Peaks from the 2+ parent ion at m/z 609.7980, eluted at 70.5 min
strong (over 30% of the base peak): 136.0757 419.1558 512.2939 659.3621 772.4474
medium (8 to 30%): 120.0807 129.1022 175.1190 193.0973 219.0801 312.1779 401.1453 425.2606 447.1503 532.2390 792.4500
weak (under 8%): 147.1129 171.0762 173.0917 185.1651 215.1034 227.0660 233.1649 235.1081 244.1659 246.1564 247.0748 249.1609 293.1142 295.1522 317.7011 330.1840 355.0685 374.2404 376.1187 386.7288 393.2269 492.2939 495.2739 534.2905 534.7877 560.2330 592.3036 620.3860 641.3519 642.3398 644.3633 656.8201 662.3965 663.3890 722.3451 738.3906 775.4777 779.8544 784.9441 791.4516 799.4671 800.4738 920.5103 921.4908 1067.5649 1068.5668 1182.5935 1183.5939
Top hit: [Gln->pyro-Glu]-QDGYIFSLHR, probability 99%
Modified residues: cyclisation to pyroglutamate on the N-terminus
Calculated monoisotopic mass: 1217.5829 Da
Error: -1.2 ppm
Intensity explained: 68%
Bond coverage: 7 of 9
Species: Dicentrarchus labrax
Annotation:
mz,ion
120.0807,imm F
136.0757,imm Y
175.1190,y1
227.0660,b2
235.1081,internal-FS
295.1522,y2-17
312.1779,y2
330.1840,y5^2
386.7288,y6^2
419.1558,a4
425.2606,y3
447.1503,b4
512.2939,y4
532.2390,a5
560.2330,b5
641.3519,y5-18
642.3398,y5-17
659.3621,y5
772.4474,y6

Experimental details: This sample is of Dicentrarchus labrax origin. Experimental condition: material: blood serum. Protease for the digest: trypsin. Data were collected on Orbitrap Exploris 480.